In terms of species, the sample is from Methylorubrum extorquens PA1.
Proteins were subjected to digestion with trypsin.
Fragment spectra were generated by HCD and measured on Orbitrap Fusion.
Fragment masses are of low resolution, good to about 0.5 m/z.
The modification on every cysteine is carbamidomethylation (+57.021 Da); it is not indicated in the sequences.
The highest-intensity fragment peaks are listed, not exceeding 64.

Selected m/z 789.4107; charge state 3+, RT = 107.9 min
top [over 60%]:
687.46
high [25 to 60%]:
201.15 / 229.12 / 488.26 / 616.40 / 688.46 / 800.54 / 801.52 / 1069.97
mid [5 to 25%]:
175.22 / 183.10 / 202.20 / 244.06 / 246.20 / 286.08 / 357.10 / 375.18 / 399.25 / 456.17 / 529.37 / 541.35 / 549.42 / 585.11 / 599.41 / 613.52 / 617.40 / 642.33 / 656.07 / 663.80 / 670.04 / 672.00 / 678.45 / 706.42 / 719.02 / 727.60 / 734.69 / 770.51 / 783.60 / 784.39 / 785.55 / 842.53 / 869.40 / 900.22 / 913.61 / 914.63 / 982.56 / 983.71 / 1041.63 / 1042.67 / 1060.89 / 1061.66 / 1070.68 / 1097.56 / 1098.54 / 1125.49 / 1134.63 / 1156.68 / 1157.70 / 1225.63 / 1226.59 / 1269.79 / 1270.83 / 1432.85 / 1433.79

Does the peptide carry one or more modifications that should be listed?
Negative.

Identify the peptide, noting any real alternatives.
VEGPWDIHYIDQLLAQLEAR 99%

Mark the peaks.
  687.46 y6
  1069.97 y18²⁺
  800.54 y7
  201.15 a2
  616.40 y5
  688.46 y6+i
  229.12 b2
  488.26 y4
  801.52 y7+i
  246.20 y2
  727.60 b12²⁺
  1041.63 y9
  375.18 y3
  617.40 y5+i
  913.61 y8
  1156.68 y10
  599.41 y5-NH3
  1097.56 b9
  175.22 y1
  286.08 b3
  1060.89 b18²⁺ or y18-H2O²⁺
  1157.70 y10+i
  914.63 y8+i
  399.25 b7²⁺
  549.42 b9²⁺
  1042.67 y9+i
  1098.54 b9+i
  1433.79 y12+i
  1432.85 y12
  1269.79 y11
  541.35 a5

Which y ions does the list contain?
y1, y2, y3, y4, y5, y6, y7, y8, y9, y10, y11, y12 and y18.

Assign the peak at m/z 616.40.
The identity of the m/z 616.40 peak is y5: the last 5 residues (QLEAR), charge 1+.

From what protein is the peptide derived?
CoA ester lyase (BK022_25435, A0A1S1NV59), residues 125 to 144.